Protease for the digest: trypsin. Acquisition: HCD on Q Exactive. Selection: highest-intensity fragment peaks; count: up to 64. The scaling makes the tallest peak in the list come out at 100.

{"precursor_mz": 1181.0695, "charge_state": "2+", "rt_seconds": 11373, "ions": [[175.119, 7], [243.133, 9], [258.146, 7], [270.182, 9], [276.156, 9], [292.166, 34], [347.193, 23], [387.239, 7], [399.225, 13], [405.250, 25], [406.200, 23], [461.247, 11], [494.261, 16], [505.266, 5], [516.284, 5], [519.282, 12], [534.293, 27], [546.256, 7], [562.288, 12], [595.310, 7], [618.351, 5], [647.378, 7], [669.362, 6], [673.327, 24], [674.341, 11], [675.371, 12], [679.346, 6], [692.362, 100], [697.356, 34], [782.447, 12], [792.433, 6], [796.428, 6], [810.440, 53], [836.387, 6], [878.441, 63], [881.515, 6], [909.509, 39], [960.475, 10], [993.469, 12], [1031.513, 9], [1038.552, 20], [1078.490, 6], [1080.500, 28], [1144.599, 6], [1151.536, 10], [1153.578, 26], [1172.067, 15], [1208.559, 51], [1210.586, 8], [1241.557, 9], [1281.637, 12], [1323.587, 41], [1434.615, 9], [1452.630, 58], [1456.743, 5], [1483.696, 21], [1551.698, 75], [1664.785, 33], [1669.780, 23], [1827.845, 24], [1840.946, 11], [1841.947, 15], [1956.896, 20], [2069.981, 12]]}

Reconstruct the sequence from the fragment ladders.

Precursor at m/z 1181.0695 and 2+, hence neutral mass 2360.124 Da.

y-ion ladder, read starting at the C-terminus, from H2O plus a proton (19.018):
y2 276.156: +257.138 = a gap (could be E + K, or R + T, in either order)
y3 347.193: +71.037 = A
y4 494.261: +147.068 = F
y5 595.310: +101.049 = T
y6 692.362: +97.052 = P
y7 878.441: +186.079 = W
y8 993.469: +115.028 = D
y9 1080.500: +87.031 = S
y10 1151.536: +71.036 = A
y11 1208.559: +57.023 = G
y12 1323.587: +115.028 = D
y13 1452.630: +129.043 = E
y14 1551.698: +99.068 = V
y15 1664.785: +113.087 = L/I
y16 1827.845: +163.060 = Y
y17 1956.896: +129.051 = E
y18 2069.981: +113.085 = L/I
Final y -> MH+: 291.15 = a gap (could be K + Y, in either order)

From a start of one proton (1.007), the b ions read from the N-terminal end:
b2 292.166: +291.159 = a gap (could be K + Y, in either order)
b3 405.250: +113.084 = L/I
b4 534.293: +129.043 = E
b5 697.356: +163.063 = Y
b6 810.440: +113.084 = L/I
b7 909.509: +99.069 = V
b8 1038.552: +129.043 = E
b9 1153.578: +115.026 = D
b? 1281.637: +128.059 = a gap (could be Q, or A + G, in either order)
b? 1483.696: +202.059 = a gap (could be A + M, or D + S, in either order)
b? 1669.780: +186.084 = W

These steps get as far as (291.159 Da)LEYLVEDGASDWPTFA(257.138 Da), leaving the gaps open. L = Leu or Ile.

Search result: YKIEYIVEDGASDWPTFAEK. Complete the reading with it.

The gap of 291.159 is YK, calculated 291.158.
The gap of 257.138 is EK, calculated 257.138.
The whole peptide comes to 2360.121 Da, against 2360.124 measured.

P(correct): 0.99
Peak annotations: y6 (692.362), y14 (1551.698), y7 (878.441), y13 (1452.630), b6 (810.440), y11 (1208.559), y12 (1323.587), b7 (909.509), b2 (292.166), b5 (697.356), y15 (1664.785), y9 (1080.500), b4 (534.293), b9 (1153.578), b3 (405.250), y16 (1827.845), b14 (1669.780), y3 (347.193), internal IEY (406.200), b13 (1483.696), b8 (1038.552), y17 (1956.896), y4 (494.261), precursor-H2O(2+) (1172.067), y18 (2069.981), b11 (1281.637), a6 (782.447), internal IEYI (519.282), y8 (993.469), y10 (1151.536), y2 (276.156), internal IE (243.133), y13-H2O (1434.615), internal PTFAE (546.256), b3-H2O (387.239), y5 (595.310), y2-H2O (258.146), b6-H2O (792.433), a5 (669.362), b5-H2O (679.346), a7 (881.515), internal EYIV (505.266), b4-H2O (516.284)